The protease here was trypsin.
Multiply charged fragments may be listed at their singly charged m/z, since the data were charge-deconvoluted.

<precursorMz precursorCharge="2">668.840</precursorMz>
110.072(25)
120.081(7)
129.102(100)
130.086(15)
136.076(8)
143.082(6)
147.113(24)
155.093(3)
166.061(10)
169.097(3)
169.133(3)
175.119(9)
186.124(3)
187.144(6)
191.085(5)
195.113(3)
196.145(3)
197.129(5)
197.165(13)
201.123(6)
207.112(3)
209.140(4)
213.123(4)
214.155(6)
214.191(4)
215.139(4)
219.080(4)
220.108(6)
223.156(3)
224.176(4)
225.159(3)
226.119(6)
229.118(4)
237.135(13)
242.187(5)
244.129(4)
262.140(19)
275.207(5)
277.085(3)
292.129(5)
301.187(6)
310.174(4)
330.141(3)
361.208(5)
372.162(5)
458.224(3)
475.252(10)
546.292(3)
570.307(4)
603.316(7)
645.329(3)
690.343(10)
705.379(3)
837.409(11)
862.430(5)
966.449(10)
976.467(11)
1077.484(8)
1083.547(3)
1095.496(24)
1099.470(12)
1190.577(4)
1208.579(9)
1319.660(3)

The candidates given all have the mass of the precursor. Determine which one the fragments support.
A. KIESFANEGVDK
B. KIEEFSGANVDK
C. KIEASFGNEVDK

KIEEFSGANVDK, choice B. Matched b and y ions stand at 9 for A, 15 for B and 9 for C.

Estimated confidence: very high, 99%
What each peak is:
y1: 147.113
y2: 262.140
y3: 361.208
y4: 475.252
y5: 546.292
y6: 603.316
y7: 690.343
y8: 837.409
y9: 966.449
y10: 1095.496
y11: 1208.579
b2: 242.187
b8: 862.430
b9: 976.467
b11: 1190.577
y1-H2O: 129.102
y1-NH3: 130.086
y2-H2O: 244.129
y4-NH3: 458.224
y10-H2O: 1077.484
b2-H2O: 224.176
b2-NH3: 225.159
a2: 214.191
int(FSG): 292.129
int(SGAN): 330.141
imm(F): 120.081